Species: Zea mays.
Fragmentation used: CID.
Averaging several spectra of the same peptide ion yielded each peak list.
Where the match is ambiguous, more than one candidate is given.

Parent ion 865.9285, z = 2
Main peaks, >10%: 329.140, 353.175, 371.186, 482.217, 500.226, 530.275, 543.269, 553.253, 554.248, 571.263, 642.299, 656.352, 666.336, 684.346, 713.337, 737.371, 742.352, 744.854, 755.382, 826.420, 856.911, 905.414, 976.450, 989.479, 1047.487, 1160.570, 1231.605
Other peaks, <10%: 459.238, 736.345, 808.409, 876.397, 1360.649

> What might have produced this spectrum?
ELQEAIAAYPDAFHR
Confidence: very strong, 99%

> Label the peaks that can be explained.
329.140: int QEA
353.175: b3-H2O
371.186: b3
459.238: y3
482.217: b4-H2O
500.226: b4
530.275: y4
543.269: a5
553.253: b5-H2O
554.248: b5-H2O M+1
571.263: b5
656.352: a6
666.336: b6-H2O
684.346: b6
736.345: y13-NH3^2
737.371: b7-H2O
742.352: y6
744.854: y13^2
755.382: b7
808.409: b8-H2O
826.420: b8
856.911: p-H2O^2
905.414: y7
976.450: y8
989.479: b9
1047.487: y9
1160.570: y10
1231.605: y11
1360.649: y12

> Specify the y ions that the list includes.
y3, y4, y6, y7, y8, y9, y10, y11, y12 and y13.

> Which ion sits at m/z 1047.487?
m/z 1047.487, ion y9, the last 9 residues (AAYPDAFHR), charge 1+.

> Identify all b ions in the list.
b3, b4, b5, b6, b7, b8 and b9.